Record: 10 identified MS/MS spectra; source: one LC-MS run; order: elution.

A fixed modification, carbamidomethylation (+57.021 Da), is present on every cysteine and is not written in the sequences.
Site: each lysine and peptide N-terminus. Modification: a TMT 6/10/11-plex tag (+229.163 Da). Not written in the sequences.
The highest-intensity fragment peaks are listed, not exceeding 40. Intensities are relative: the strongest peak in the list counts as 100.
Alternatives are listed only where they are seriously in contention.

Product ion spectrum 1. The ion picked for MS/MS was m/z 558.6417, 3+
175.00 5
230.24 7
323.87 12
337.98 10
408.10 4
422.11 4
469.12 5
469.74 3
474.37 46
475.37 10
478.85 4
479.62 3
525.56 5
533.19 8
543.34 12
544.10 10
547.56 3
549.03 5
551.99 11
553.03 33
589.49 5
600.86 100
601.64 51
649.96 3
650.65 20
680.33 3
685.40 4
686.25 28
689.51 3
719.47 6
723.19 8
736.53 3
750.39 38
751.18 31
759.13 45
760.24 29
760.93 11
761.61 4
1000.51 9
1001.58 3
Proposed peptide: SKPANEDVAER, probability 99%
Modifications: only the fixed ones; Error: -7.0 ppm; Cleavages seen: 7 of 10; Species: Sparus aurata
Fragment annotation: {"y1": 175.00, "y4": 474.37, "y5": 589.49, "y9": 1000.51, "b2^2": 337.98, "b5^2": 478.85, "b6^2": 543.34, "b7^2": 600.86, "b8^2": 650.65, "b9^2": 686.25, "b10^2": 750.39, "precursor-18^3": 553.03, "y4 isotope": 475.37, "y9 isotope": 1001.58}

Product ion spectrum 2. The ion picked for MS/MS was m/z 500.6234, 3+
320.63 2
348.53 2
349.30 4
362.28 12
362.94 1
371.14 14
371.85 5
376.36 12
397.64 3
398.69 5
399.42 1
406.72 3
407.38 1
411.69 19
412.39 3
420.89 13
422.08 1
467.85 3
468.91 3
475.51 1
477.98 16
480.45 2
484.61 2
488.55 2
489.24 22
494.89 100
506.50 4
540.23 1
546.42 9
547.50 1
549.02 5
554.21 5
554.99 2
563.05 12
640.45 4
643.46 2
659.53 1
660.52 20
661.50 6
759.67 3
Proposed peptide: GSEHTVNGIK, probability 99%
Modifications: only the fixed ones; Error: -1.7 ppm; Cleavages seen: 6 of 9; Species: Sparus aurata
Fragment annotation: {"y1": 376.36, "y3": 546.42, "y4": 660.52, "y5": 759.67, "b4": 640.45, "b5^2": 371.14, "b6^2": 420.89, "b7^2": 477.98, "b8^2": 506.50, "b9^2": 563.05, "b5-18^2": 362.28, "precursor-18^3": 494.89, "y3 isotope": 547.50, "y4 isotope": 661.50}

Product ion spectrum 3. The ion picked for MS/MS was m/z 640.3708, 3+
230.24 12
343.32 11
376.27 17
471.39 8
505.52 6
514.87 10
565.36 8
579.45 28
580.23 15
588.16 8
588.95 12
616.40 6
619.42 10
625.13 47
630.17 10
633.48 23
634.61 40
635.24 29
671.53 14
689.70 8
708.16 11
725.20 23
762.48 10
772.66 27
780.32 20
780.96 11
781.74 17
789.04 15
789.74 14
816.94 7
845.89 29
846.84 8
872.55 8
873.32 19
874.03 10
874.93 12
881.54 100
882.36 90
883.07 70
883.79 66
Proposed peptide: LQAEKEEQEK, probability 99%
Modifications: only the fixed ones; Error: -3.9 ppm; Cleavages seen: 9 of 9; Species: Sparus aurata
Fragment annotation: {"y1": 376.27, "y2": 505.52, "y3": 633.48, "y4": 762.48, "y6^2": 625.13, "y7^2": 689.70, "y8^2": 725.20, "y9^2": 789.04, "b1": 343.32, "b2": 471.39, "b4": 671.53, "b5^2": 514.87, "b6^2": 579.45, "b8^2": 708.16, "b9^2": 772.66, "precursor-18^3": 634.61}

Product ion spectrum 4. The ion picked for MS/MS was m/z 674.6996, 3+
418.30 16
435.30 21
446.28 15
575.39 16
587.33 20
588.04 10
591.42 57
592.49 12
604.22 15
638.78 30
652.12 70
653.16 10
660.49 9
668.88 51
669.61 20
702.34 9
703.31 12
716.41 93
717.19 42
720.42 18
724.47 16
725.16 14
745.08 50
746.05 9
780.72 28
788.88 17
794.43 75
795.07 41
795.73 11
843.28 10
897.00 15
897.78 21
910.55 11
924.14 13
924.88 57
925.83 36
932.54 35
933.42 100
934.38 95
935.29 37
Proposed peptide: SEEQLKEEGVPYR, probability 99%
Modifications: only the fixed ones; Error: -3.2 ppm; Cleavages seen: 11 of 12; Species: Sparus aurata
Fragment annotation: {"y3": 435.30, "y5": 591.42, "y6": 720.42, "y8^2": 604.22, "y9^2": 660.49, "y10^2": 724.47, "y11^2": 788.88, "b2": 446.28, "b3": 575.39, "b6^2": 587.33, "b7^2": 652.12, "b8^2": 716.41, "b9^2": 745.08, "b10^2": 794.43, "b11^2": 843.28, "b12^2": 924.88, "a2 or y3-17": 418.30, "precursor-18^3": 668.88, "y5 isotope": 592.49}

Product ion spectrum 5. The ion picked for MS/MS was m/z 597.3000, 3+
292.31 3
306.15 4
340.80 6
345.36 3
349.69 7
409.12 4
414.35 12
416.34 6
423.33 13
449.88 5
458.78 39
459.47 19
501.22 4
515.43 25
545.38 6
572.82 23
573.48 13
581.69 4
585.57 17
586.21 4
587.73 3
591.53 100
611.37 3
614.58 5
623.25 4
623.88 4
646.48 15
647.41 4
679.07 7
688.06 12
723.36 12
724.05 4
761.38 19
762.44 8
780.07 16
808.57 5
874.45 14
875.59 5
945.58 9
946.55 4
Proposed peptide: EDHSFALDTEALGR, probability 99%
Modifications: only the fixed ones; Error: -3.5 ppm; Cleavages seen: 11 of 13; Species: Sparus aurata
Fragment annotation: {"y3": 345.36, "y4": 416.34, "y5": 545.38, "y6": 646.48, "y7": 761.38, "y8": 874.45, "y9": 945.58, "b3": 611.37, "b4^2": 349.69, "b5^2": 423.33, "b6^2": 458.78, "b7^2": 515.43, "b8^2": 572.82, "b10^2": 688.06, "b11^2": 723.36, "b12^2": 780.07, "b13^2": 808.57, "precursor-18^3": 591.53, "y6 isotope": 647.41, "y7 isotope": 762.44, "y8 isotope": 875.59, "y9 isotope": 946.55}

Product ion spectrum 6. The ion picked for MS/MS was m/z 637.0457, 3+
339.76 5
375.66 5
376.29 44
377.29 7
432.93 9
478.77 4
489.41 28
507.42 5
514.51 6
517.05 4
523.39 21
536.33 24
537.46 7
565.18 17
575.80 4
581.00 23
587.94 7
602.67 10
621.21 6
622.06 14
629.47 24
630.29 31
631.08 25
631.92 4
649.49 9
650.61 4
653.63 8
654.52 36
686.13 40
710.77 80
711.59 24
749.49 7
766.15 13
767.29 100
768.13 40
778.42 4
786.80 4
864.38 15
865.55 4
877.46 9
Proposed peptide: HASPIEPAQFLLK, probability 99%
Modifications: only the fixed ones; Error: -4.5 ppm; Cleavages seen: 7 of 12; Species: Sparus aurata
Fragment annotation: {"y1": 376.29, "y2": 489.41, "y4": 749.49, "y5": 877.46, "y7^2": 523.39, "y8^2": 587.94, "b6": 864.38, "b6^2": 432.93, "b9^2": 581.00, "b10^2": 654.52, "b11^2": 710.77, "b12^2": 767.29, "y1 isotope": 377.29, "b6 isotope": 865.55}

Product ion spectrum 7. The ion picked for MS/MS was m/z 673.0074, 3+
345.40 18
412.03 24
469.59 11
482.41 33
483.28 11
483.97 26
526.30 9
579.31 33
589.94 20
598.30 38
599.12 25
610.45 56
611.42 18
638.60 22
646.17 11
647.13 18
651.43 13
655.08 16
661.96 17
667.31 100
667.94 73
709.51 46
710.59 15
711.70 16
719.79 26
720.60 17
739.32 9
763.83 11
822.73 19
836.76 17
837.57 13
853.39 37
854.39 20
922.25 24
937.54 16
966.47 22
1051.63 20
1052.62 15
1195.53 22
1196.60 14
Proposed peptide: FSDCNLNDLVQHGLR, probability 99%
Modifications: only the fixed ones; Error: -2.3 ppm; Cleavages seen: 11 of 14; Species: Sparus aurata
Fragment annotation: {"y3": 345.40, "y4": 482.41, "y5": 610.45, "y6": 709.51, "y7": 822.73, "y7^2": 412.03, "y8": 937.54, "y8^2": 469.59, "y9": 1051.63, "y9^2": 526.30, "y12^2": 719.79, "b3": 579.31, "b4": 739.32, "b5": 853.39, "b6": 966.47, "b6^2": 483.97, "b8": 1195.53, "b8^2": 598.30, "b9^2": 655.08, "b14^2": 922.25, "b9-18^2": 646.17, "precursor-18^3": 667.31, "y4 isotope": 483.28, "y5 isotope": 611.42, "y6 isotope": 710.59, "b5 isotope": 854.39, "y9 isotope": 1052.62, "b8 isotope": 1196.60}

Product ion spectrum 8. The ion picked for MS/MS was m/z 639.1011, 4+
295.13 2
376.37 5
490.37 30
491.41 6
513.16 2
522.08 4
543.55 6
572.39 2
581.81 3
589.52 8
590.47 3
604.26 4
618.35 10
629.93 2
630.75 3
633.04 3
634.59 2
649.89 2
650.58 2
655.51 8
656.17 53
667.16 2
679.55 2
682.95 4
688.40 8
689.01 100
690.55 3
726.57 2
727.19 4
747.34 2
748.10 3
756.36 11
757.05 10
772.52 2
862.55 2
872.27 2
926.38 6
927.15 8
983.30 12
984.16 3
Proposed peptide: AVPLAGHVGFDSMPDQLVNK, probability 90%
Modifications: only the fixed ones; Error: -2.9 ppm; Cleavages seen: 5 of 19; Species: Sparus aurata
Fragment annotation: {"y1": 376.37, "y2": 490.37, "y3": 589.52, "y7^2": 522.08, "y10^2": 688.40, "b13^2": 756.36, "b17^2": 983.30, "y3-17": 572.39, "y2 isotope": 491.41, "y3 isotope": 590.47}

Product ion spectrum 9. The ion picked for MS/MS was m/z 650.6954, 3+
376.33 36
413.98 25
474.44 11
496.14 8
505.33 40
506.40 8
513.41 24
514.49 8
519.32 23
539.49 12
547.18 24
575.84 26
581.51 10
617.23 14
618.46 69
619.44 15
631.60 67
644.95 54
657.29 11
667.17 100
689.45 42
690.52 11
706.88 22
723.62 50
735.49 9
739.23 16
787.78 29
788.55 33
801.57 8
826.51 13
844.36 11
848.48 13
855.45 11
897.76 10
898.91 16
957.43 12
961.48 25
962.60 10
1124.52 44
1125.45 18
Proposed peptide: EDFNLLYHALEK, probability 99%
Modifications: only the fixed ones; Error: -1.0 ppm; Cleavages seen: 9 of 11; Species: Sparus aurata
Fragment annotation: {"y1": 376.33, "y2": 505.33, "y3": 618.46, "y4": 689.45, "y5": 826.51, "y5^2": 413.98, "y10^2": 739.23, "b4": 735.49, "b5": 848.48, "b6": 961.48, "b7": 1124.52, "b8^2": 631.60, "b9^2": 667.17, "b10^2": 723.62, "precursor-18^3": 644.95, "y2 isotope": 506.40, "y3 isotope": 619.44, "y4 isotope": 690.52, "b6 isotope": 962.60, "b7 isotope": 1125.45}

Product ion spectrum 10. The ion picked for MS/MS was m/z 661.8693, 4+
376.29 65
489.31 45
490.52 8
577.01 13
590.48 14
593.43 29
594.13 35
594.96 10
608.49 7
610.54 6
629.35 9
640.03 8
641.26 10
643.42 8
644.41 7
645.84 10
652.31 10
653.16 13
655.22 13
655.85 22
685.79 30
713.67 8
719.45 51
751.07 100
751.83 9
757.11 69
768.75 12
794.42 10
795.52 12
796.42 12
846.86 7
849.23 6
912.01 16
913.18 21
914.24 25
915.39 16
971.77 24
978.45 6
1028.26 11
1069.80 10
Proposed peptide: YNNDLELEDAIHTAILTLK, probability 99%
Modifications: only the fixed ones; Error: -1.7 ppm; Cleavages seen: 6 of 18; Species: Sparus aurata
Fragment annotation: {"y1": 376.29, "y2": 489.31, "y3": 590.48, "y10^2": 655.85, "b5": 849.23, "b6": 978.45, "b16^2": 1028.26, "a3": 593.43, "b15^2 or y7-17": 971.77, "y17^2 or b17-18^2": 1069.80}

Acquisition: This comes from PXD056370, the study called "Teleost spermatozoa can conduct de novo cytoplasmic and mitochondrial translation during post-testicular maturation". The biological material was derived from Sparus aurata. Peptides were generated by digestion with trypsin. Acquired with CID fragmentation. The fragment scans are low resolution (about ±0.5 m/z).